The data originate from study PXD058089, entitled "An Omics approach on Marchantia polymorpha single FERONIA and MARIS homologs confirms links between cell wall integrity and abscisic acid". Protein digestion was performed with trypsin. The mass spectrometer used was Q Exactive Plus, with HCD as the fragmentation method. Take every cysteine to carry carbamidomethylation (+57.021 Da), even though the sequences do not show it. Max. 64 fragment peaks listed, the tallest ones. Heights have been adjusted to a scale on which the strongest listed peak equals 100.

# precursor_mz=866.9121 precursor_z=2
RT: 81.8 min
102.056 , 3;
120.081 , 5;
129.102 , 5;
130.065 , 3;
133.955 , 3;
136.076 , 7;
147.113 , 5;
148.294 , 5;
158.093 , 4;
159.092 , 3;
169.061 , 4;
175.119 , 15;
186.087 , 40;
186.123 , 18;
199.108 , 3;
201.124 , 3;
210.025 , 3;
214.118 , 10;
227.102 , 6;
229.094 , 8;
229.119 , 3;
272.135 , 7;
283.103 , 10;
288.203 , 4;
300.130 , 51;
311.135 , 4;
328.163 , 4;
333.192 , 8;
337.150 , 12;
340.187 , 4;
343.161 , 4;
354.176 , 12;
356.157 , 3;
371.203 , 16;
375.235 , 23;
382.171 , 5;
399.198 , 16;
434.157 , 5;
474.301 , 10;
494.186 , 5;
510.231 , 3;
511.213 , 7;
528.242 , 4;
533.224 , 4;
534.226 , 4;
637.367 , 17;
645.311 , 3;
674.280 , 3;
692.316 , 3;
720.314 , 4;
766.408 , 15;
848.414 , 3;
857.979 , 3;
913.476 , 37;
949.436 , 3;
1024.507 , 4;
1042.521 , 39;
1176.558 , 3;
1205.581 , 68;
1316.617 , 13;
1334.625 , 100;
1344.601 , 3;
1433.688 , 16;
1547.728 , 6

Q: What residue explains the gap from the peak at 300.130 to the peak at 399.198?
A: Measured gap 99.068 versus residue mass 99.068: a match to valine (V).

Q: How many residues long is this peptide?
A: Length: 14 residues.

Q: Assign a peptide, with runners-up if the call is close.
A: {"ANNVEYEFEYVSLR": "firm, 99%"}

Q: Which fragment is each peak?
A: imm E (102.056), imm F (120.081), imm Y (136.076), a2 (158.093), b2-NH3 (169.061), y1 (175.119), b2 (186.087), int NV-CO (186.123), int SL (201.124), int NV (214.118), int NN (229.094), int VE (229.119), a3 (272.135), b3-NH3 (283.103), y2 (288.203), b3 (300.130), int NNV (328.163), int NVE (343.161), a4 (371.203), y3 (375.235), b4-NH3 (382.171), b4 (399.198), y4 (474.301), b5-H2O (510.231), b5-NH3 (511.213), b5 (528.242), y5 (637.367), b6-NH3 (674.280), y6 (766.408), y7 (913.476), y8-H2O (1024.507), y8 (1042.521), y9 (1205.581), y10-H2O (1316.617), y10 (1334.625), y11 (1433.688), y12 (1547.728)

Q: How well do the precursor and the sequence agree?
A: Calculation gives m/z 866.9125, hence an error of -0.4 ppm.